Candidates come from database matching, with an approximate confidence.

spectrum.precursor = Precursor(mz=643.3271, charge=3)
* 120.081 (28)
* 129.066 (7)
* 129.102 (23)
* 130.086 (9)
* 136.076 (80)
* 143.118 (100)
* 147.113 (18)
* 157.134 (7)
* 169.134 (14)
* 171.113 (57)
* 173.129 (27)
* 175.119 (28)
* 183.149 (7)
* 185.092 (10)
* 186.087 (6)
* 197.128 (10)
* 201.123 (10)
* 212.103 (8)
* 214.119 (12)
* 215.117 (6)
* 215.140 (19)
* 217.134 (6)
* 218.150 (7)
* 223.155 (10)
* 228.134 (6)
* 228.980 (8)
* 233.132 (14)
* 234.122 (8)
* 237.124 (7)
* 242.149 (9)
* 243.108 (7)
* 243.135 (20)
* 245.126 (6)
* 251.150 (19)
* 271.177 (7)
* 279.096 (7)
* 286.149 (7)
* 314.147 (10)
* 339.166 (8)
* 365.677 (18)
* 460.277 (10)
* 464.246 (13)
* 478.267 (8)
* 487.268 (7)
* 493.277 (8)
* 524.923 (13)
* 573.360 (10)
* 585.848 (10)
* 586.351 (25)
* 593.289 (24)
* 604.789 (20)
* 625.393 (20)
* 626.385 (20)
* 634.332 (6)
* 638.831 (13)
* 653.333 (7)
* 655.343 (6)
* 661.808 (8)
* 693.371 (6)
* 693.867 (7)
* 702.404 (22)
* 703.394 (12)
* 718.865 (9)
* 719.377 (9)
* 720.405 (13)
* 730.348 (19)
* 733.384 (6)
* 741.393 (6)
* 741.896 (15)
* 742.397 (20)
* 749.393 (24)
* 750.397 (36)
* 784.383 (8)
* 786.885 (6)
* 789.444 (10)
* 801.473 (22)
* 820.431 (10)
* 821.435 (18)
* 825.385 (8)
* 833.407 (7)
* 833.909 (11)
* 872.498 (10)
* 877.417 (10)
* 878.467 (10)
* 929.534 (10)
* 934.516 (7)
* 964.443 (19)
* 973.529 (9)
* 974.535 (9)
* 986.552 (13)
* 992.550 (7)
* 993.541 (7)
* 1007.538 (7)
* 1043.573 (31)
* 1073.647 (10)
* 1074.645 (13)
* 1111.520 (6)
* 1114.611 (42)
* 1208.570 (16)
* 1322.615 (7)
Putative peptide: LELHLNPFSFHETTSR [0.99]
Theoretical neutral mass: 1926.9588 Da
Mass error: +0.3 ppm
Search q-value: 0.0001
Observed mass: 1926.959 Da
Matched peaks:
  120.081 imm. F
  175.119 y1
  215.140 a2
  243.135 b2
  245.126 y2-NH3
  365.677 y6++
  464.246 y4
  493.277 b4
  524.923 y13+++
  593.289 y5
  604.789 y10++
  661.808 y11++
  720.405 b6
  730.348 y6
  786.885 y13++
  833.909 b14++
  877.417 y7
  964.443 y8
  1111.520 y9
  1208.570 y10
  1322.615 y11
Further peaks fit a co-eluting peptide: AVAGGGAVEIEIAK (2+), giving y1 147.113, b2 171.113, y2 218.150, b3 242.149, y4 460.277, y5 573.360, y6 702.404, y7 801.473, y9 929.534, y10 986.552, y11 1043.573, y12 1114.611

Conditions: Experimental condition: organism: Metallosphaera javensis; material: whole cells; treatment: none (host monoculture). The peptides result from digestion with trypsin. Instrument and fragmentation method: Orbitrap Exploris 480, HCD.